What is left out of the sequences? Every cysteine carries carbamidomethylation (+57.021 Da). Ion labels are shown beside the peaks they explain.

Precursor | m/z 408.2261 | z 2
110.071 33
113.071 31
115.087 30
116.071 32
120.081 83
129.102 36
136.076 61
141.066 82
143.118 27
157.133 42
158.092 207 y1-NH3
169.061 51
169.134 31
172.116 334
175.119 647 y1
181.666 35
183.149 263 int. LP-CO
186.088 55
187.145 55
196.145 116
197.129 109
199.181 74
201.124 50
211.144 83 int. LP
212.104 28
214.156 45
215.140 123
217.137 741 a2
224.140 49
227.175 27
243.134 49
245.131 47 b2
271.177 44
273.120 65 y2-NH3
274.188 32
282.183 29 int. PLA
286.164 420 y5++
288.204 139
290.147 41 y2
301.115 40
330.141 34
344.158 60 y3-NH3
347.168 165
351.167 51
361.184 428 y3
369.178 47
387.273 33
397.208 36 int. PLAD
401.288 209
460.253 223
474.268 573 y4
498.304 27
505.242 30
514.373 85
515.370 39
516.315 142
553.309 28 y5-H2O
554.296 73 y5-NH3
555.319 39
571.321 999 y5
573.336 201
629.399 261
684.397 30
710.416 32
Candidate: MLPLADR
Estimated confidence: very strong, 99%
Modified residues: none | Error: +0.7 ppm | Intensity explained: 57% | Bond coverage: 5 of 6 | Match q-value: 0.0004 | From protein: Uncharacterized ABC transporter ATP-binding protein Rv2564 (Rv2564, P9WQI5) | Location: 205-211 | Protein's organism: Mycobacterium tuberculosis

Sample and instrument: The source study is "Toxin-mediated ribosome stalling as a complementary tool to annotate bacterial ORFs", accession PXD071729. organism=Mycobacterium tuberculosis H37Rv. Digestion of the proteins employed trypsin. Note that the instrument was Orbitrap Eclipse.